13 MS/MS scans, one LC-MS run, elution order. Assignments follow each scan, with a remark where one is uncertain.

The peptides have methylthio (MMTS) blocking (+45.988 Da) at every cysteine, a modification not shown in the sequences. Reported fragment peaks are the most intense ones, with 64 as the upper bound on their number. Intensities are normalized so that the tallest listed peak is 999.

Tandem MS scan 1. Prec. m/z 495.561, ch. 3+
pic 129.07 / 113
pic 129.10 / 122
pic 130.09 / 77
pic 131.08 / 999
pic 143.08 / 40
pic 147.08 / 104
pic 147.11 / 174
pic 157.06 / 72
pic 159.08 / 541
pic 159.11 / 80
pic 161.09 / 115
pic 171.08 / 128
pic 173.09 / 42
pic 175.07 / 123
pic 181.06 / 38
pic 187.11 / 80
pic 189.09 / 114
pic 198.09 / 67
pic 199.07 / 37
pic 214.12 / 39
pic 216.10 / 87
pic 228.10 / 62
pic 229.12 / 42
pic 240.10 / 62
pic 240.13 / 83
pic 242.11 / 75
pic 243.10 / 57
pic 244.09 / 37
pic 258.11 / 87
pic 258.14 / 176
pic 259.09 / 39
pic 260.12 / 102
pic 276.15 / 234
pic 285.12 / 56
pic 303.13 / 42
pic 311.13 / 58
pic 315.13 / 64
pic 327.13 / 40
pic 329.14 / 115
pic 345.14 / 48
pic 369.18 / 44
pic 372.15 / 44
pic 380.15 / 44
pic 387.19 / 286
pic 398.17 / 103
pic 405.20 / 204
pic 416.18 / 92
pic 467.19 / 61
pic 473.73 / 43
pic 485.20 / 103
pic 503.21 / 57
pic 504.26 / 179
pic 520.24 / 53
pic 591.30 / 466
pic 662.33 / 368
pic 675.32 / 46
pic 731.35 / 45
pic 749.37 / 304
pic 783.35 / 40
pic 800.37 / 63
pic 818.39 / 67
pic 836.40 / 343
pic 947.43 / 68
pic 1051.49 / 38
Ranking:
1) SATSSSQSSASVEEK	99%
Modifications: none
Order not shown by the fragments: S1-A2, S6-Q7
Ion assignments: 131.08 a2+ | 159.08 b2+ | 591.30 y5+ | 662.33 y6+ | 836.40 y8+ | 749.37 y7+ | 387.19 y3-H2O+ | 276.15 y2+ | 405.20 y3+ | 504.26 y4+ | 258.14 y2-H2O+ | 147.11 y1+ | 171.08 int(TS-H2O) | 175.07 int(SS) | 129.10 y1-H2O+ | 329.14 b4-H2O+ | 161.09 int(TS-CO) | 189.09 int(TS) | 147.08 int(SS-CO) | 260.12 b3+ | 416.18 b5-H2O+ | 216.10 int(SQ) | 187.11 int(SV) | 159.11 int(SV-CO) | 130.09 y1-NH3+ | 242.11 b3-H2O+ | 157.06 int(SS-H2O) | 947.43 y9-NH3+ | 198.09 int(SQ-H2O) | 818.39 y8-H2O+ | 503.21 b6-H2O+ | 285.12 int(SSQ-H2O) | 731.35 y7-H2O+ | 473.73 y9-H2O++ | 303.13 int(SSQ) | 173.09 int(AT) | 229.12 int(VE) | 259.09 int(EE) | 1051.49 y10+

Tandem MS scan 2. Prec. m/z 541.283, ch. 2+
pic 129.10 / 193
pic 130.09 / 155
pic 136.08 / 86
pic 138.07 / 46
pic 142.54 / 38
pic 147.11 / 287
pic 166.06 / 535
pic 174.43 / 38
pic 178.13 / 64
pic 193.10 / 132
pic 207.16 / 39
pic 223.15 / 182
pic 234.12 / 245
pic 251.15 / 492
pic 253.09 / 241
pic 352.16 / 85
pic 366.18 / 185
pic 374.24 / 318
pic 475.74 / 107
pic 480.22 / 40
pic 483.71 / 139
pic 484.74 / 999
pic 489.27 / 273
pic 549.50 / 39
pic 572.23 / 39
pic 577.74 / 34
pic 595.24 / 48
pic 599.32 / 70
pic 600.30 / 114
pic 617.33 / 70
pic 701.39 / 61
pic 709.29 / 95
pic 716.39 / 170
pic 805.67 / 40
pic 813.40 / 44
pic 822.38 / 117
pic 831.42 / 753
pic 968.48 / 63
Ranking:
1) IHDVQN[+0.9840]GGIK	99%
Modifications: deamidation on N6
Order not shown by the fragments: none
Ion assignments: 484.74 y9++ | 831.42 y8+ | 251.15 b2+ | 374.24 y4+ | 147.11 y1+ | 489.27 y5+ | 253.09 int(HD) | 129.10 y1-H2O+ | 366.18 b3+ | 223.15 a2+ | 716.39 y7+ | 130.09 y1-NH3+ | 822.38 b8+ | 600.30 y6-NH3+ | 475.74 y9-H2O++ | 352.16 int(HDV) | 617.33 y6+ | 968.48 y9+ | 813.40 y8-H2O+ | 480.22 int(HDVQ)

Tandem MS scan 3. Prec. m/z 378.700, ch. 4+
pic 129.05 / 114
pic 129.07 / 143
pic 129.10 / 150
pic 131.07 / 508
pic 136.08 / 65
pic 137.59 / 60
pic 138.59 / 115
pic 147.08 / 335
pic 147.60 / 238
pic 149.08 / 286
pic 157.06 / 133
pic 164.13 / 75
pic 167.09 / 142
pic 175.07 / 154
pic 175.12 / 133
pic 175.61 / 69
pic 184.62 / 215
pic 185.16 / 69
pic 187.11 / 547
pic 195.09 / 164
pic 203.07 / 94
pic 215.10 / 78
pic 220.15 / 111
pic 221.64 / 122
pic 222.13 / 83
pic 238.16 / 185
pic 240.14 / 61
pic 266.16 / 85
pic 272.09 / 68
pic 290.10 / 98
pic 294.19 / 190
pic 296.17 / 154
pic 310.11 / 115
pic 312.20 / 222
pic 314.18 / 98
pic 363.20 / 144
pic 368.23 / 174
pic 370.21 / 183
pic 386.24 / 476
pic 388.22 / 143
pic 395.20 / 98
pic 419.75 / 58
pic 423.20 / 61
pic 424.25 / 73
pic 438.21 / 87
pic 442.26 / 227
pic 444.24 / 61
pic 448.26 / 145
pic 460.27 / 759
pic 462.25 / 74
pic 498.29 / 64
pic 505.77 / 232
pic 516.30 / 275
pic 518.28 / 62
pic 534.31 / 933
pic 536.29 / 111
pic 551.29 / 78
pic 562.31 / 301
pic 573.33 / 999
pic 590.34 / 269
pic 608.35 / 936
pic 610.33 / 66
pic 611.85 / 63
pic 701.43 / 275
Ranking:
1) SSDVLDGHKPITSR	99%
Modifications: none
Order not shown by the fragments: P10-I11, T12-S13
Ion assignments: 573.33 y5+ | 147.08 a2+ | 562.31 y10++ | 701.43 y6+ | 505.77 y9++ | 175.07 b2+ | 448.26 y8++ | 363.20 y3+ | 157.06 b2-H2O+ | 175.12 y1+ | 310.11 int(DGH) | 290.10 b3+ | 438.21 int(DGHK) | 272.09 b3-H2O+ | 611.85 y11++ | 423.20 int(LDGH) | 419.75 y7++

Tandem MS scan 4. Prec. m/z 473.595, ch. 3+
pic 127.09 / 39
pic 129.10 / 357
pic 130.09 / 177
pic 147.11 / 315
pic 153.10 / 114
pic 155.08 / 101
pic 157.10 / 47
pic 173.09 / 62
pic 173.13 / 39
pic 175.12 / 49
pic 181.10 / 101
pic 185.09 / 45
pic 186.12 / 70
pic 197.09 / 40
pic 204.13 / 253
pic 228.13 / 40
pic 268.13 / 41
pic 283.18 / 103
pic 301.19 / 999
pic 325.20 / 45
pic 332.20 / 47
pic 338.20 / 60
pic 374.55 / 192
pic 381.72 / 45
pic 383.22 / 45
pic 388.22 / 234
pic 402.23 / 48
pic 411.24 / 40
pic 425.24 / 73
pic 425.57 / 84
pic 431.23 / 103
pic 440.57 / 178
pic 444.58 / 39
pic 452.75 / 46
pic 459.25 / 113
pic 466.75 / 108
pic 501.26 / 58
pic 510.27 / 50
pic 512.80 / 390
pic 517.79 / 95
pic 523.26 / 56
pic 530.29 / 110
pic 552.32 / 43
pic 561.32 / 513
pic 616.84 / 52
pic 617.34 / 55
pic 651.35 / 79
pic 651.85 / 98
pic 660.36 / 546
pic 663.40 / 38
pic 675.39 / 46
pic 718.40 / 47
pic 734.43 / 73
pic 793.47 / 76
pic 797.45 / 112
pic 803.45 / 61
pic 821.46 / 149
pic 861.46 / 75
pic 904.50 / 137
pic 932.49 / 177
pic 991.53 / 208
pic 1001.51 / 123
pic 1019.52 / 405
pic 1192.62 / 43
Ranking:
1) VD[-18.0106]TPARPGLAASPGK	65%
2) VDT[-18.0106]PARPGLAASPGK	25%
The site of the modification is ambiguous.
Ion assignments, taking the likeliest candidate: 301.19 y3+ | 660.36 y14++ | 561.32 y12++ | 512.80 y11++ | 129.10 y1-H2O+ | 147.11 y1+ | 204.13 y2+ | 388.22 y4+ | 374.55 y12+++ | 440.57 y14+++ | 130.09 y1-NH3+ | 459.25 y5+ | 797.45 y9+ | 530.29 y6+ | 283.18 y3-H2O+ | 155.08 int(PG) | 651.85 y14-NH3++ | 651.35 y14-H2O++ | 186.12 y2-H2O+ | 157.10 int(SP-CO) | 325.20 int(PAR) | 185.09 int(SP) | 552.32 y12-H2O++ | 197.09 b2+ | 127.09 int(PG-CO)

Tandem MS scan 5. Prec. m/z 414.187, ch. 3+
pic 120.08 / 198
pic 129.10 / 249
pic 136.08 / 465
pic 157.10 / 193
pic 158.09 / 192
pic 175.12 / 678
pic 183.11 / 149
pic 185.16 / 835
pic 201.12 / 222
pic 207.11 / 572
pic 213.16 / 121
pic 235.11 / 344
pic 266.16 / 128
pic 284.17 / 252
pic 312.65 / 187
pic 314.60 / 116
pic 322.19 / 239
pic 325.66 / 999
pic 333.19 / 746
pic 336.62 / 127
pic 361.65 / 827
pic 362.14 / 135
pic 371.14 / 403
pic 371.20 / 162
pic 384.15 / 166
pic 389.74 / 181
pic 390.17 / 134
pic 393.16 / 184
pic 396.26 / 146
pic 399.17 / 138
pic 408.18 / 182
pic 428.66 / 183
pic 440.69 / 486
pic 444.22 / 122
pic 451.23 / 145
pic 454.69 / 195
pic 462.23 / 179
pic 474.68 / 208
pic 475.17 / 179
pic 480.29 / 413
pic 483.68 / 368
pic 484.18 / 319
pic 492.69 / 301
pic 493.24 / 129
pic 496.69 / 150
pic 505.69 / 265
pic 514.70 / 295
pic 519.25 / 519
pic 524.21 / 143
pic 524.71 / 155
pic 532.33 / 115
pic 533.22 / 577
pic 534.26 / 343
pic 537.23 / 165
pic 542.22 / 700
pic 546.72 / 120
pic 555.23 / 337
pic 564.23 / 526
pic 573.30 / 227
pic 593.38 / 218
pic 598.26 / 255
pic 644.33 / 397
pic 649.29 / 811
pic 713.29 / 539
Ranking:
1) LVQDLDGEGTR, carrying a calcium ion in place of two protons (+37.947 Da) at an undetermined site	90%
Ion assignments: 185.16 a2+ | 333.19 y3+ | 175.12 y1+ | 564.23 y10++ | 519.25 y5+ | 555.23 y10-H2O++ | 514.70 y9++ | 505.69 y9-H2O++ | 158.09 y1-NH3+ | 393.16 y7++ | 408.18 precursor-H2O+++ | 462.23 y4+ | 384.15 y7-H2O++ | 336.62 y6++ | 444.22 y4-H2O+ | 213.16 b2+

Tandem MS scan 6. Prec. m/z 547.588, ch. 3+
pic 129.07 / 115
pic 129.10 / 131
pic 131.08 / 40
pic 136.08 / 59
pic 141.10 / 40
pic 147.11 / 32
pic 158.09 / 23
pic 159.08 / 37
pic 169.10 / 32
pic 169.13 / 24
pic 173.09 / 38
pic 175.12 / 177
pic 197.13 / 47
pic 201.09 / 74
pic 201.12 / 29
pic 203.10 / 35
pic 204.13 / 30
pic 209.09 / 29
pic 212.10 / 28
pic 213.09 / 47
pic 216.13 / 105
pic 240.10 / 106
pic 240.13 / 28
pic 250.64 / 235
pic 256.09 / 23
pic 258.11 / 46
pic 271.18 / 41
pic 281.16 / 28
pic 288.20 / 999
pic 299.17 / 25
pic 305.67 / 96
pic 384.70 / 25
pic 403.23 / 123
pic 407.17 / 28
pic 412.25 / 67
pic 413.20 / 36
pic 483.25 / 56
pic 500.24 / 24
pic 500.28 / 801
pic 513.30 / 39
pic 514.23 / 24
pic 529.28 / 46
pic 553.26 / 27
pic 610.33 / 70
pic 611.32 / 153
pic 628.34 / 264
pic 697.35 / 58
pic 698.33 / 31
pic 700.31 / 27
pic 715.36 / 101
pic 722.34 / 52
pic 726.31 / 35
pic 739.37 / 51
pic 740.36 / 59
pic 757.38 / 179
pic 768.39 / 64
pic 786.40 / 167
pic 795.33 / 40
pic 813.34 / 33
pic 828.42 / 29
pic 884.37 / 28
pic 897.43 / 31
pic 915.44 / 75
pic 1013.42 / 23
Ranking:
1) SKT[+79.9663]LTDSAEQPDLR	70%
2) SKTLT[+79.9663]DSAEQPDLR	20%
3) S[+79.9663]KTLTDSAEQPDLR	5%
The site of the modification is ambiguous.
Ion assignments, taking the likeliest candidate: 288.20 y2+ | 500.28 y4+ | 628.34 y5+ | 250.64 y4++ | 757.38 y6+ | 175.12 y1+ | 786.40 b8-H3PO4+ | 611.32 y5-NH3+ | 403.23 y3+ | 240.10 int(EQ-H2O) | 216.13 b2+ | 715.36 b7-H3PO4+ | 305.67 y5-H2O++ | 201.09 int(AE) | 610.33 y5-H2O+ | 412.25 b4-H3PO4+ | 740.36 y6-NH3+ | 483.25 y4-NH3+ | 739.37 y6-H2O+ | 213.09 int(PD) | 258.11 int(EQ) | 271.18 y2-NH3+ | 795.33 b7-H2O+ | 131.08 int(SA-CO) | 513.30 b5-H3PO4+ | 173.09 int(AE-CO) | 159.08 int(SA) | 726.31 b6+ | 813.34 b7+ | 897.43 y8-H2O+ | 828.42 y7+ | 407.17 b7++ | 884.37 b8+ | 299.17 b3-H3PO4+ | 1013.42 b9+ | 158.09 y1-NH3+

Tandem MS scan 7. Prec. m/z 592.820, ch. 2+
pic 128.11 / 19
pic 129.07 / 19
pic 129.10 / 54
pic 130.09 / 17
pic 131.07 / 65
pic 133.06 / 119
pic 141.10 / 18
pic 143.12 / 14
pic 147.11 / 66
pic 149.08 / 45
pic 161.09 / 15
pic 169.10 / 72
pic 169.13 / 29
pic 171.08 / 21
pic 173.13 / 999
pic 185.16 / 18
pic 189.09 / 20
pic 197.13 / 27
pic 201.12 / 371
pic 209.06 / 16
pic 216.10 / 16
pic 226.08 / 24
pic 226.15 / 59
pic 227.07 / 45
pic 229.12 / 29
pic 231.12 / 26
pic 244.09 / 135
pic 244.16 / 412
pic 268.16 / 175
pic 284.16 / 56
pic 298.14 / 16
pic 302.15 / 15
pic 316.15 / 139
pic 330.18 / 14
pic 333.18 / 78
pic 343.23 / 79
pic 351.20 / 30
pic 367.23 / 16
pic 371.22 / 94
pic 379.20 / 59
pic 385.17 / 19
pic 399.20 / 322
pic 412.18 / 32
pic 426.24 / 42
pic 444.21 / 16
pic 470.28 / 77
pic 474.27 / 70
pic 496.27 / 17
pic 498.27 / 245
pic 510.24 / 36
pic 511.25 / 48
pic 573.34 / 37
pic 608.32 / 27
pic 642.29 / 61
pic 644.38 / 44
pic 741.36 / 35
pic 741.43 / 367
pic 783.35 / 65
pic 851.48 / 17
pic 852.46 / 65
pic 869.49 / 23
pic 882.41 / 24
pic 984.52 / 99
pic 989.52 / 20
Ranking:
1) SLDQPAVMVPK	99%
Modifications: none
Order not shown by the fragments: S1-L2
Ion assignments: 173.13 a2+ | 244.16 y2+ | 201.12 b2+ | 741.43 y7+ | 399.20 int(PAVM) | 498.27 int(PAVMV) | 268.16 int(PAV) | 316.15 b3+ | 244.09 int(DQ) | 984.52 y9+ | 371.22 y7++ | 343.23 y3+ | 169.10 int(PA) | 474.27 y4+ | 147.11 y1+ | 852.46 y8-NH3+ | 226.15 y2-H2O+ | 129.10 y1-H2O+ | 644.38 y6+ | 573.34 y5+ | 412.18 int(DQPA) | 229.12 int(LD) | 169.13 int(VP-CO) | 197.13 int(VP) | 231.12 int(VM) | 869.49 y8+ | 141.10 int(PA-CO) | 130.09 y1-NH3+ | 216.10 int(DQ-CO) | 298.14 b3-H2O+ | 444.21 b4+ | 302.15 int(AVM) | 330.18 int(VMV)

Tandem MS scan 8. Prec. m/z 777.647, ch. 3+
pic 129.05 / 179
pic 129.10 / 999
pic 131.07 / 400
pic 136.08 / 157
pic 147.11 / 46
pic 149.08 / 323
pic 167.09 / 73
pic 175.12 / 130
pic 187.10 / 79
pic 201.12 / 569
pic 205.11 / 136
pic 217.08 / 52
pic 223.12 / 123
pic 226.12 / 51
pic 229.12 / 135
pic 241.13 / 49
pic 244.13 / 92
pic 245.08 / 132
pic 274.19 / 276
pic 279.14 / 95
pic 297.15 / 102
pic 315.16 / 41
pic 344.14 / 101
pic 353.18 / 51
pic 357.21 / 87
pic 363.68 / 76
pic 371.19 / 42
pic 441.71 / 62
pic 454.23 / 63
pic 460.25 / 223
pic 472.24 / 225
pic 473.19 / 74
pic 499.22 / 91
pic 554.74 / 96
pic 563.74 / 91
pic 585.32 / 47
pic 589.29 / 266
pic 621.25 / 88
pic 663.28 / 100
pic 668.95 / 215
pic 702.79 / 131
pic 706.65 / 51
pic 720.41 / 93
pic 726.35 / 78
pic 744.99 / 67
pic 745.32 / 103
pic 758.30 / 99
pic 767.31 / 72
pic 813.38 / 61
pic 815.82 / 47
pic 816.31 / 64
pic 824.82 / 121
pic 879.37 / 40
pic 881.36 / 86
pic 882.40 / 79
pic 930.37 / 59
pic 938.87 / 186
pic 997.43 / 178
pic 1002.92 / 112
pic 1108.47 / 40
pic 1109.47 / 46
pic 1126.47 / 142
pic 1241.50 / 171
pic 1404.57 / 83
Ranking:
1) DIKDLDEYDEDS[+79.9663]SHEGEVR	95%
Modifications: phosphorylation on S12
Order not shown by the fragments: D1-I2, D6-S12, G16-E17
Ion assignments: 201.12 a2+ | 274.19 y2+ | 589.29 y5+ | 472.24 b4+ | 460.25 y4+ | 938.87 y16-H3PO4++ | 997.43 y9-H3PO4+ | 1241.50 y11-H3PO4+ | 136.08 immonium Y | 1126.47 y10-H3PO4+ | 229.12 b2+ | 245.08 int(DE) | 702.79 y12-H3PO4++ | 175.12 y1+ | 824.82 y14-H3PO4++ | 1002.92 y17-H3PO4++ | 745.32 precursor-H3PO4+++ isotope | 344.14 int(DLD) | 244.13 int(KD) | 499.22 y9-H3PO4++ | 563.74 y10-H3PO4++ | 621.25 y11-H3PO4++ | 357.21 b3+ | 881.36 y15-H3PO4++ | 1404.57 y12-H3PO4+ | 882.40 y8-H3PO4+ | 726.35 y6+ | 363.68 y6++ | 473.19 int(DLDE) | 767.31 y13-H3PO4++ | 744.99 precursor-H3PO4+++ | 454.23 b4-H2O+ | 441.71 y8-H3PO4++ | 813.38 y7+ | 217.08 int(DE-CO) | 585.32 b5+

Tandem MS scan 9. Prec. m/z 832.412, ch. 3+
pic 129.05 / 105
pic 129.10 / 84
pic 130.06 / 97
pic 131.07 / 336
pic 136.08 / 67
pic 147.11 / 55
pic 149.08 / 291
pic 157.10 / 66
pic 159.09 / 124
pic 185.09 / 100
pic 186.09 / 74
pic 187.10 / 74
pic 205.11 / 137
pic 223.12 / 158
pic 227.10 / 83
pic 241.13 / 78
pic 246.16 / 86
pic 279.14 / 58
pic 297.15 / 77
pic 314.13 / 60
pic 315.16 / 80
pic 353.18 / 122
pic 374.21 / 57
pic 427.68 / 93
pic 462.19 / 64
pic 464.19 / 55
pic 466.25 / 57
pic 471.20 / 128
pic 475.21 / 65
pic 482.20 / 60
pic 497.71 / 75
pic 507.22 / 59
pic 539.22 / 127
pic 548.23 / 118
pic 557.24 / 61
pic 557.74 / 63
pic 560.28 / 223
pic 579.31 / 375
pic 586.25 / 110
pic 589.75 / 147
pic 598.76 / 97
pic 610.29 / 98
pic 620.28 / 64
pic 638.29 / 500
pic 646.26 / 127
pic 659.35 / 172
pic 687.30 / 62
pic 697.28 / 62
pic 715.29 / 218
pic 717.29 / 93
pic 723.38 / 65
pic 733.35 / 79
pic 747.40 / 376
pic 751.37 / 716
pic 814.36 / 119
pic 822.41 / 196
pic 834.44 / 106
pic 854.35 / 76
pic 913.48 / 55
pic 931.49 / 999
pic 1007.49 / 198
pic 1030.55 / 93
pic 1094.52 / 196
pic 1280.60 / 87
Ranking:
1) ADHSAGVIPESSGQEVPSPAPSFTK	90%
Modifications: none
Order not shown by the fragments: A1-A5, P9-E15, P19-A20, P21-T24
Ion assignments: 931.49 y9+ | 751.37 b8+ | 638.29 b7+ | 747.40 y7+ | 579.31 y5+ | 539.22 b6+ | 353.18 int(PSPA) | 586.25 int(PESSGQ) | 834.44 y8+ | 185.09 int(PS) | 610.29 a7+ | 1030.55 y10+ | 129.10 y1-H2O+ | 227.10 int(PE) | 315.16 int(SAGV) | 186.09 int(GQ) | 157.10 int(GV) | 723.38 a8+ | 620.28 b7-H2O+ | 482.20 b5+ | 314.13 int(PES) | 374.21 y7++ | 466.25 y9++ | 913.48 y9-H2O+ | 147.11 y1+ | 464.19 b5-H2O+

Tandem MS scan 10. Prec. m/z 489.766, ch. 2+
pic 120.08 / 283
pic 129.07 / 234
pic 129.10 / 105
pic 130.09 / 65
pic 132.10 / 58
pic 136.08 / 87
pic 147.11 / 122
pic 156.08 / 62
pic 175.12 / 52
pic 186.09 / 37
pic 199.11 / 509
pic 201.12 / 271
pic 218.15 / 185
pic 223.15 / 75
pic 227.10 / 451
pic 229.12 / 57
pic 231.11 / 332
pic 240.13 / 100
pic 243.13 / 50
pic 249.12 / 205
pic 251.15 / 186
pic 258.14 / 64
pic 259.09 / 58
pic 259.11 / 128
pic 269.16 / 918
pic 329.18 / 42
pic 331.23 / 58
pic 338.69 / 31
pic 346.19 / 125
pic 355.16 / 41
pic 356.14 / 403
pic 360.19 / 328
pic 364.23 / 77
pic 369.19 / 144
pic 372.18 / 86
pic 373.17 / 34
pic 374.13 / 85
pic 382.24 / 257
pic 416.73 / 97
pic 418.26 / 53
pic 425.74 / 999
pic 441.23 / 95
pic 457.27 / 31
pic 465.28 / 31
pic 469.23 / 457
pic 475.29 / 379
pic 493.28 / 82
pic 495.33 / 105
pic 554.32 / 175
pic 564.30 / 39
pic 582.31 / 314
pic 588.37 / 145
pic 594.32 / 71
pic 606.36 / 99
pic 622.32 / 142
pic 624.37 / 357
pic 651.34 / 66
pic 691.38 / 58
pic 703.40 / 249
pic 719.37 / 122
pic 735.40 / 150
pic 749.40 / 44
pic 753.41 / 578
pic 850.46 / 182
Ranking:
1) GAPEEILHL	99%
Modifications: none
Order not shown by the fragments: G1-A2
Ion assignments: 425.74 y7++ | 269.16 y2+ | 753.41 y6+ | 469.23 int(PEEI) | 356.14 int(PEE) | 624.37 y5+ | 582.31 int(PEEIL) | 382.24 y3+ | 129.07 b2+ | 251.15 y2-H2O+ | 850.46 y7+ | 735.40 y6-H2O+ | 719.37 int(PEEILH) | 495.33 y4+ | 606.36 y5-H2O+ | 416.73 y7-H2O++ | 372.18 int(EEI) | 493.28 int(EILH) | 364.23 y3-H2O+ | 132.10 y1+ | 355.16 b4+

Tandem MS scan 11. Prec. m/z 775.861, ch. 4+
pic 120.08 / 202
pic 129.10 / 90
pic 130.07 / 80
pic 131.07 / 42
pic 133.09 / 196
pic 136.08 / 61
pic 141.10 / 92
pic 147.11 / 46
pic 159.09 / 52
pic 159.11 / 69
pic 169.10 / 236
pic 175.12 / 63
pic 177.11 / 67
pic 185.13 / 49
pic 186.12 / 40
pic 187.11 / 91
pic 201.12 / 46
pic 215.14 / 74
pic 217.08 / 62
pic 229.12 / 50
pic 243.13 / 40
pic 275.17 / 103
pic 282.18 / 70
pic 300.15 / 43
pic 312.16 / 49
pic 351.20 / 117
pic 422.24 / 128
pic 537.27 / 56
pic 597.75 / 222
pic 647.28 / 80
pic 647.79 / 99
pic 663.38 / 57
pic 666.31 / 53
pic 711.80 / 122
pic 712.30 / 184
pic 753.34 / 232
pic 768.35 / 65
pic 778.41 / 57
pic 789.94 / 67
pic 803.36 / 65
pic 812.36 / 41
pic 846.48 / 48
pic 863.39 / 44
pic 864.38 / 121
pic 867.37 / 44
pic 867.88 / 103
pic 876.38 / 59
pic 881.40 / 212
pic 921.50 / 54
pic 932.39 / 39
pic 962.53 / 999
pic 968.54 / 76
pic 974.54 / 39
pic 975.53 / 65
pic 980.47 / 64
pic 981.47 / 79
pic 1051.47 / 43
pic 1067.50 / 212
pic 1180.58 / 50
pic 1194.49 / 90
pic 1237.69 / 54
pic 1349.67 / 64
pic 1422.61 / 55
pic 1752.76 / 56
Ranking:
1) KGTKGDDDDFDVEISEPAISVQSEDFGAK isolated at M+1	99%
Modifications: none
Order not shown by the fragments: K1-G2, T3-D9, F10-D11, S15-E16, P17-A18, G27-A28
Ion assignments: 169.10 b2-NH3+ | 753.34 y7+ | 597.75 b11++ | 1067.50 y10+ | 881.40 y8+ | 120.08 immonium F | 712.30 b13++ isotope | 422.24 y4+ | 711.80 b13++ | 864.38 y8-NH3+ | 867.88 b16-NH3++ | 275.17 y3+ | 647.79 b12++ isotope | 187.11 int(SV) | 129.10 y1-H2O+ | 1194.49 b11+ | 647.28 b12++ | 981.47 y9+ isotope | 215.14 int(EI-CO) | 282.18 int(PAI) | 159.11 int(SV-CO) | 768.35 b14++ | 980.47 y9+ | 217.08 int(SE) | 876.38 b16++ | 537.27 y5+ | 666.31 y6+ | 229.12 int(VE) | 1180.58 y11+ | 185.13 int(AI) | 201.12 y2-NH3+ | 147.11 y1+ | 867.37 b16-H2O++ | 863.39 y8-H2O+ | 1051.47 b20-H2O++ | 243.13 int(EI) | 186.12 b2+ | 932.39 b9+

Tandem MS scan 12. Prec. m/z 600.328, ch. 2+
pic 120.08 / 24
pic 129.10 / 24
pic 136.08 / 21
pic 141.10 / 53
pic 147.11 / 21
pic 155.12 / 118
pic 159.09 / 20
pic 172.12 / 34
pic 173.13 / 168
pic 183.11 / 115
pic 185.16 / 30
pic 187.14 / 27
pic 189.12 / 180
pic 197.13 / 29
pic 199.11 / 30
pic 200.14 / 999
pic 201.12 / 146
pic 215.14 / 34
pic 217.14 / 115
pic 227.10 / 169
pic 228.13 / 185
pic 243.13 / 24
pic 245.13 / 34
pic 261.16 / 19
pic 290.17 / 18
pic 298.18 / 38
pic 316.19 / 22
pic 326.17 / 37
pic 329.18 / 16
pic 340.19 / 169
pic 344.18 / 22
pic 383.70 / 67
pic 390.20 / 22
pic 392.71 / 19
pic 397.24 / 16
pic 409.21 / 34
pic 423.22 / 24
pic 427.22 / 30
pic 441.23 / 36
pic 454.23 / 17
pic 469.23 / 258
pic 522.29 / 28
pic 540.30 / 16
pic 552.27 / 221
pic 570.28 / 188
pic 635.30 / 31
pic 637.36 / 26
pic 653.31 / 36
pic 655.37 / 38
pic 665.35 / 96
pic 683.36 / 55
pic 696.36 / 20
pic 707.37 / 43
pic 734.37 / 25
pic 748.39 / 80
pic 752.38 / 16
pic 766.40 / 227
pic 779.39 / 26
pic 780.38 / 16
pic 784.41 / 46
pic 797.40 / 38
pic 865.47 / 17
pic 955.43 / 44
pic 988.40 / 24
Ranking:
1) NIPELETITVA	85%
Modifications: none
Order not shown by the fragments: N1-I2, P3-E4, L5-E6, V10-A11
Ion assignments: 200.14 a2+ | 469.23 int(PELE) | 570.28 int(PELET) | 228.13 b2+ | 189.12 y2+ | 340.19 int(IPE) | 683.36 int(PELETI) | 298.18 int(TIT-H2O) | 797.40 b7+ | 326.17 int(LET-H2O) | 779.39 b7-H2O+ | 344.18 int(LET) | 316.19 int(TIT) | 696.36 b6+ | 290.17 y3+ | 454.23 b4+ | 780.38 b7-NH3+

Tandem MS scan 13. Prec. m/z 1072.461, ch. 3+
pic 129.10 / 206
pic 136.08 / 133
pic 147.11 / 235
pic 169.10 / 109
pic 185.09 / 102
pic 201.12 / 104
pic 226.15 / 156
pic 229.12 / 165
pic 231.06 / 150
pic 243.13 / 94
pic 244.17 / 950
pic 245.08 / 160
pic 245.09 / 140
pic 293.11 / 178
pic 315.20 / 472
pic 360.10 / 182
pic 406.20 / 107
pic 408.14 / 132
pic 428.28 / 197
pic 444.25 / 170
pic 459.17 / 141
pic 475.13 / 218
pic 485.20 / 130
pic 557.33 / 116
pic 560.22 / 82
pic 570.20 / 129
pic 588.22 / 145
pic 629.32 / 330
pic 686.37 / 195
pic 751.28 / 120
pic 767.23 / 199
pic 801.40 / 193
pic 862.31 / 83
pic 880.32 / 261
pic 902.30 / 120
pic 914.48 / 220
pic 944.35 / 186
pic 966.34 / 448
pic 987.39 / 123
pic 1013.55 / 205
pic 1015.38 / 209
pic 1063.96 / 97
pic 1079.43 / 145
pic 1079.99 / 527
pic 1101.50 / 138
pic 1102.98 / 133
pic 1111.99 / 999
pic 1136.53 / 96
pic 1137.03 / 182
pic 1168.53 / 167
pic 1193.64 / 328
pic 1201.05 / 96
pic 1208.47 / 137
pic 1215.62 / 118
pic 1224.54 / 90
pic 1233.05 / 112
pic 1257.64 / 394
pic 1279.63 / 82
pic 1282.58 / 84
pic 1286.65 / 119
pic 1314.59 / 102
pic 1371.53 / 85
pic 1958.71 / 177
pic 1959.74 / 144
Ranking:
1) LDDDEYELPGSNEAGSEDPM[+15.9949]VIDELEAPK plus a sodium ion in place of a proton (+21.982 Da), site not determined	85%
Ion assignments: 1111.99 y21++ | 244.17 y2+ | 1079.99 y21-CH4SO++ | 315.20 y3+ | 1257.64 y11+ | 629.32 y11++ | 1193.64 y11-CH4SO+ | 880.32 b7+ | 147.11 y1+ | 914.48 y8+ | 475.13 int(DDDE) | 129.10 y1-H2O+ | 1013.55 y9+ | 686.37 y6+ | 801.40 y7+ | 360.10 int(DDE) | 1137.03 y22-CH4SO++ isotope | 293.11 int(EY) | 444.25 y4+ | 1168.53 y22++ | 229.12 b2+ | 245.08 int(DE) | 226.15 y2-H2O+ | 231.06 int(DD) | 588.22 b5+ | 459.17 b4+ | 245.09 int(PM[+15.9949]) | 1102.98 y21-H2O++ | 136.08 immonium Y | 408.14 int(DEY) | 570.20 b5-H2O+ | 751.28 b6+ | 557.33 y5+ | 1233.05 y23++ | 169.10 int(AP) | 406.20 int(YEL) | 201.12 a2+ | 1314.59 y24++ | 1136.53 y22-CH4SO++ | 1201.05 y23-CH4SO++ | 243.13 int(EL) | 1224.54 y23-NH3++ | 1282.58 y24-CH4SO++ | 862.31 b7-H2O+ | 560.22 a5+

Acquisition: The origin of the sample is Marchantia polymorpha. The protein sample was treated with trypsin for digestion. The measurements used Orbitrap Exploris 480 as the mass spectrometer and HCD for fragmentation.